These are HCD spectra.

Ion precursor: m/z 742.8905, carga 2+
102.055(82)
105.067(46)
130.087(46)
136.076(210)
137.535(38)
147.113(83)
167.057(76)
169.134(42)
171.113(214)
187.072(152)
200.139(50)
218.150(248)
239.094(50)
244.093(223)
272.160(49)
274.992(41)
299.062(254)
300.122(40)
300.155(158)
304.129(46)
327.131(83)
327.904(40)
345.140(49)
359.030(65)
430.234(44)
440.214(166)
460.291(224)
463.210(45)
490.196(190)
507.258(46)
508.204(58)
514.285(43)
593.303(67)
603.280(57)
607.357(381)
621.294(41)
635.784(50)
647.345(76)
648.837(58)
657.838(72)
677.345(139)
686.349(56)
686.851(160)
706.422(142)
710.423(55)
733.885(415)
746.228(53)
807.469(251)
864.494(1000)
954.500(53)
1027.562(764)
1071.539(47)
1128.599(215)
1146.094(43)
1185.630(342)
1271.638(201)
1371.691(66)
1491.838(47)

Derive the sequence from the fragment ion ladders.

Precursor neutral mass is 1483.766 Da (m/z 742.8905, charge state 2+).

y series read C-terminus first; origin at water plus a proton (19.018):
y? 460.291: +441.273 = an unread stretch
y? 607.357: +147.066 = F
y? 706.422: +99.065 = V
y? 807.469: +101.047 = T
y? 864.494: +57.025 = G
y? 1027.562: +163.068 = Y
y? 1128.599: +101.037 = T
y? 1185.630: +57.031 = G
y? 1371.691: +186.061 = a mass that would fit W, or A + D, or E + G
The gap from the last y ion to the whole peptide (MH+) is 113.08, which corresponds to L/I

Start at 1.007 (a proton) and follow the b series from the N-terminus:
b2 171.113: +170.106 = a mass that would fit A + V, or G + L/I
b3 300.155: +129.042 = E
b? 621.294: +321.139 = an unread stretch

b 171.113 plus y 1371.691 differs from the neutral mass plus two protons by 57.02 = G

Combined: LGEGTYGTVF[gap 441.273]. These steps give only the mass of each gap. Any L could be I.

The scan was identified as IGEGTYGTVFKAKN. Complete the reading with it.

KAKN weighs 441.270, for the gap of 441.273.
Calculated mass 1483.767 Da; observed 1483.766 Da.

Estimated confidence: 0.99
Peak annotations: 460.291 y4, 607.357 y5, 706.422 y6, 807.469 y7, 864.494 y8, 1027.562 y9, 514.285 y9^2, 1128.599 y10, 1185.630 y11, 657.838 y12^2, 1371.691 y13, 686.349 y13^2, 171.113 b2, 300.155 b3, 621.294 b6, 648.837 y12-H2O^2, 677.345 y13-H2O^2, 440.214 b5-H2O, 603.280 b6-H2O, 272.160 a3, 733.885 prec-H2O^2, 187.072 int GE, 200.139 int KA, 244.093 int GEG, 345.140 int GEGT, 102.055 E immonium, 136.076 Y immonium